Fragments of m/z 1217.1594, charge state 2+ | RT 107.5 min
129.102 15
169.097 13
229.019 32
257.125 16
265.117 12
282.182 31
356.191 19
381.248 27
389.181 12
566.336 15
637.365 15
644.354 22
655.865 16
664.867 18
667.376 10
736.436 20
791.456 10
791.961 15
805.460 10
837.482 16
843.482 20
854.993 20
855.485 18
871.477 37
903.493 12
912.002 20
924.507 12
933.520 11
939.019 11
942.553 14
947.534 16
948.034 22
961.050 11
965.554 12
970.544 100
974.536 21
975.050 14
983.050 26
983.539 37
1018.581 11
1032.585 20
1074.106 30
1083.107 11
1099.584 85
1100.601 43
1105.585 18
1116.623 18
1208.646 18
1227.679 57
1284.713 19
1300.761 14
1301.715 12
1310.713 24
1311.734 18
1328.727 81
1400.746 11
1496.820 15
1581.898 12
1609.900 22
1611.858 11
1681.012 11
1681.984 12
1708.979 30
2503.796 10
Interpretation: [Acetyl]-AQFVRNLVEKTPALVNAAVTYS (high)
PTMs: acetylation on the N-terminus; Chemical formula: C110H177N29O33; Precursor error: -0.9 ppm; Share of listed intensity explained: 67%; Bonds covered: 15 of 21; Organism: Homo sapiens
Ions assigned: internal-PA (169.10); internal-NAA (257.13); internal-TY (265.12); internal-PAL (282.18); internal-VNAA (356.19); internal-PALV (381.25); b3 (389.18); b5 (644.35); b11-H2O(2+) (655.87); b11(2+) (664.87); b14(2+) (805.46); a7 (843.48); b15(2+) (854.99); b7 (871.48); b16-NH3(2+) (903.49); b16(2+) (912.00); b17-NH3(2+) (939.02); a8 (942.55); b17(2+) (947.53); b17(2+) 13C (948.03); b8 (970.54); b18-NH3(2+) (974.54); b18(2+) (983.05); b19(2+) (1032.59); b20-H2O(2+) (1074.11); b20(2+) (1083.11); b9 (1099.58); y11 (1105.59); precursor-NH3(2+) (1208.65); b10 (1227.68); b11-H2O (1310.71); b11 (1328.73); b13 (1496.82); b14 (1609.90); b15 (1708.98)

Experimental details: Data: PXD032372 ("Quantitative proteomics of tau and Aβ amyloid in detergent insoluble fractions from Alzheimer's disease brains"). The sample comes from Homo sapiens. Recorded for this sample: material: frontal cortex; clinical group: Alzheimer's disease. Digestion enzyme: Lys-N. Mass spectrometer Orbitrap Eclipse, fragmentation HCD.